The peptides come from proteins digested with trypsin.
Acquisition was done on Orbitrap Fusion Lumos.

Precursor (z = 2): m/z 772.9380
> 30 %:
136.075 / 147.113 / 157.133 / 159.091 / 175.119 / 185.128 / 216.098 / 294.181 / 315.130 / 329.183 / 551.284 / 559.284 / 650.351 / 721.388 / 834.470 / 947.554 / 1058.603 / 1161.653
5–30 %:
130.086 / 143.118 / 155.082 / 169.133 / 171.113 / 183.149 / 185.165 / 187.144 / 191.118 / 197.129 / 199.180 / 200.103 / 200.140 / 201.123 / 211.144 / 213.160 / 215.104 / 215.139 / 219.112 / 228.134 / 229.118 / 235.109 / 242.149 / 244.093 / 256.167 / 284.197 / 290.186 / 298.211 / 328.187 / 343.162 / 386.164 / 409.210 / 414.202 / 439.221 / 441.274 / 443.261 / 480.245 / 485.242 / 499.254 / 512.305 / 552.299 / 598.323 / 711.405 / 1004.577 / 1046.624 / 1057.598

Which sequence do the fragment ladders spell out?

The precursor is at m/z 772.9380, its charge is 2+, and its neutral mass is 1543.861 Da.

From the C-terminus, the y series, with water plus one proton (19.018) as its origin:
y1 147.113: +128.095 = K
y2 294.181: +147.068 = F
y3 409.210: +115.029 = D
y4 480.245: +71.035 = A
y5 551.284: +71.039 = A
y6 650.351: +99.067 = V
y7 721.388: +71.037 = A
y8 834.470: +113.082 = L/I
y9 947.554: +113.084 = L/I
y10 1046.624: +99.070 = V
y11 1161.653: +115.029 = D
The whole peptide (MH+) lies 383.22 above the last y ion, matching a gap of unknown composition

b series, read from the N-terminus, starting from a proton (1.007):
b2 185.128: +184.121 = a gap that may be A + L/I (this step gives no order)
b3 256.167: +71.039 = A
b5 499.254: +243.087 = a gap that may be D + Q, or E + N, or G + W (this step gives no order)
b6 598.323: +99.069 = V
b7 711.405: +113.082 = L/I

Joining the ladders at b 256.167 and y 1161.653: 128.06 = Q

What the steps support is <gap 184.121>AQDVLLAVAADFK; they leave the rest open. Each L may be isoleucine.

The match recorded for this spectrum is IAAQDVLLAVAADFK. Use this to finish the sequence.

IA weighs 184.121, for the gap of 184.121.
The whole peptide comes to 1543.861 Da, against 1543.861 measured.

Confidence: confident, 99%
Assigned peaks: 130.086 (y1-NH3); 147.113 (y1); 157.133 (a2); 185.128 (b2); 242.149 (internal AVA); 256.167 (b3); 284.197 (internal LAV); 294.181 (y2); 298.211 (internal LLA); 315.130 (internal AQD); 328.187 (internal DVL); 343.162 (internal QDV); 409.210 (y3); 414.202 (internal AQDV); 441.274 (internal DVLL); 480.245 (y4); 499.254 (b5); 551.284 (y5); 598.323 (b6); 650.351 (y6); 711.405 (b7); 721.388 (y7); 834.470 (y8); 947.554 (y9); 1046.624 (y10); 1161.653 (y11)